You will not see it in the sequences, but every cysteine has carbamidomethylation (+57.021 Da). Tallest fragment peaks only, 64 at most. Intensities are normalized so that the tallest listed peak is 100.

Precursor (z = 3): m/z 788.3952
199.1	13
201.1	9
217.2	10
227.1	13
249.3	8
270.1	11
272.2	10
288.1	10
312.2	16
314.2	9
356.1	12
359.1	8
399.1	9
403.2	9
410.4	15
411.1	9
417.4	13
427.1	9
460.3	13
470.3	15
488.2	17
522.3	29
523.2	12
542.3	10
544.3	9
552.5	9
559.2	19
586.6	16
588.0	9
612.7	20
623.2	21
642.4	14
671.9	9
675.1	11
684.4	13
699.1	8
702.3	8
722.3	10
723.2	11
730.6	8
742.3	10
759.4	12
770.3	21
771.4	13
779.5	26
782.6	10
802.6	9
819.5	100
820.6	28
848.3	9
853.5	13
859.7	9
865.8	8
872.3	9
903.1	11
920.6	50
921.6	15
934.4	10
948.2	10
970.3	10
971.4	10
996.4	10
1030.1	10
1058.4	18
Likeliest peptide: ASEEAAVTMINYYTPVTPHLR
Certainty: 0.98
Could also be: none close
Chemical formula: C105H163N27O33S
Calculated mass: 2362.1627 Da
Error: +0.4 ppm
Matched intensity: 40%
Cleavages seen: 8 of 20
Measured neutral mass: 2362.164 Da
Specificity: one end was not made by the enzyme
Stretches of unproven order: A1-A5, M9-Y13, P15-T17, H19-R21
Fragment assignments: 819.5 y7, 920.6 y8, 522.3 y4, 820.6 y7 isotope, 559.2 b6 or b11++, 488.2 b5, 470.3 b5-H2O, 853.5 y14++, 759.4 b8, 523.2 y4 isotope, 903.1 y15++, 270.1 b3-H2O or y2-H2O, 722.3 y6 or b13++, 782.6 precursor-H2O+++, 970.3 b18++, 288.1 b3 or y2, 399.1 b4-H2O

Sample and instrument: In terms of species, the sample is from Mus musculus. The study asks which proteins the TP53 target E3 ubiquitin ligase RNF144B controls during suppression of transformation. Oncogene-expressing (E1A and HRas G12V) mouse embryonic fibroblasts carrying a control shRNA against Renilla luciferase or an shRNA against Rnf144b were compared by label-free steady-state proteomics in three biological replicates each. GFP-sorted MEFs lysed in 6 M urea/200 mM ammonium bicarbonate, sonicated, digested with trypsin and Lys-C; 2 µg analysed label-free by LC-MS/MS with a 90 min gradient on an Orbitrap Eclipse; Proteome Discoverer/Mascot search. Sample details: material: oncogene-expressing (E1A, HRas G12V) mouse embryonic fibroblasts; genotype: control shRNA (Renilla); medium: DMEM with 10% FBS. The protein sample was treated with trypsin for digestion. Acquired on Orbitrap Eclipse with HCD. Fragment tolerance: 0.5 m/z.